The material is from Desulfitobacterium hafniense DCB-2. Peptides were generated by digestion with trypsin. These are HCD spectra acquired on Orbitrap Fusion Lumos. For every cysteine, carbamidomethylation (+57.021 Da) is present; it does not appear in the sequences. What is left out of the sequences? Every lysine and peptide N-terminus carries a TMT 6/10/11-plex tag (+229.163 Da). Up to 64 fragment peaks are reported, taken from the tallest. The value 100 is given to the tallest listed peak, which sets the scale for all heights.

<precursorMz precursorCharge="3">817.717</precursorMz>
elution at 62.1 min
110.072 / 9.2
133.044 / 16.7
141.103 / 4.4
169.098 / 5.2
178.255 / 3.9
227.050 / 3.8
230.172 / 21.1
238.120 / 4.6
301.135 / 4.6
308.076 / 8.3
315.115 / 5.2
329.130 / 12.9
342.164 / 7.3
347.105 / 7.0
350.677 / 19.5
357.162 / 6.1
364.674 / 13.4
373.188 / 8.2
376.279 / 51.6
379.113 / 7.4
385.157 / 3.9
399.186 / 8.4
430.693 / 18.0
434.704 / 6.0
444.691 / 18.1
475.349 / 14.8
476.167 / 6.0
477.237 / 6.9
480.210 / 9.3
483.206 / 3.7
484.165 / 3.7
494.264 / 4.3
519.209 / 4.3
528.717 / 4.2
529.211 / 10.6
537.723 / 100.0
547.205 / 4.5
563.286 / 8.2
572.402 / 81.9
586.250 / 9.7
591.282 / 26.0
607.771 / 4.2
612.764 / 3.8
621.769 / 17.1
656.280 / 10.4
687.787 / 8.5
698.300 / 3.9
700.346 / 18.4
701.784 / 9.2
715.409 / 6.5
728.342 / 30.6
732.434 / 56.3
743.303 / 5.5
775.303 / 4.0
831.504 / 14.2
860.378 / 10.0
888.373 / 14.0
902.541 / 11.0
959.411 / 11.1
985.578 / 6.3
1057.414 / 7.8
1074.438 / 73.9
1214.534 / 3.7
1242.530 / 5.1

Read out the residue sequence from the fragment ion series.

Precursor record: m/z 817.717 | charge 3+ | neutral mass 2450.129 Da.

y ladder from the C-terminus, baseline water + proton = 19.018:
y1 376.279: +357.261 = K(+229.16)
y2 475.349: +99.070 = V
y3 572.402: +97.053 = P
y4 732.434: +160.032 = C(+57.02)
y5 831.504: +99.070 = V
y6 902.541: +71.037 = A
MH+ exceeds the last y ion by 1548.60, corresponding to unidentified residues

Beginning at a proton (1.007), read the b ions from the N-terminus:
b2 477.237: +476.230 = a gap (could be C(+57.02) + S, after taking off the terminal +229.16, in either order)
b3 591.282: +114.045 = N
b4 728.342: +137.060 = H
b5 888.373: +160.031 = C(+57.02)
b6 959.411: +71.038 = A
b7 1074.438: +115.027 = D
b9 1242.530: +168.092 = a gap (could be A + P, in either order)

b 1242.530 plus y 902.541 differs from the neutral mass plus two protons by 307.07 = a gap (could be C(+57.02) + M(+15.99), in either order)

So far the sequence reads <gap 476.230>NHCAD<gap 168.092><gap 307.07>AVCPVK, with masses in place of the unread parts.

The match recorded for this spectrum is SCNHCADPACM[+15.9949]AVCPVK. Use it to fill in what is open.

[+229.1629]-SC[+57.0215] weighs 476.226, for the gap of 476.230.
PA weighs 168.090, for the gap of 168.092.
C[+57.0215]M[+15.9949] weighs 307.066, for the gap of 307.07.
Its calculated mass is 2450.104 Da, and the precursor gives 2450.129.

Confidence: near certain
Annotated peaks:
376.279  y1
475.349  y2
572.402  y3
732.434  y4
831.504  y5
902.541  y6
477.237  b2
591.282  b3
728.342  b4
364.674  b4++
888.373  b5
444.691  b5++
959.411  b6
480.210  b6++
1074.438  b7
537.723  b7++
586.250  b8++
1242.530  b9
621.769  b9++
701.784  b10++
775.303  b11++
715.409  y4-NH3
985.578  y7-CH4SO
1057.414  b7-NH3
528.717  b7-H2O++
529.211  b7-NH3++
612.764  b9-H2O++
563.286  a3
700.346  a4
860.378  a5
1214.534  a9
141.103  int. PA-CO
169.098  int. PA
308.076  int. CM[+15.9949]
329.130  int. PAC
347.105  int. CAD
357.162  int. VCP
379.113  int. ACM[+15.9949]
476.167  int. PACM[+15.9949]
484.165  int. HCAD
547.205  int. PACM[+15.9949]A
110.072  imm. H
133.044  imm. C(cam)
230.172  whole tag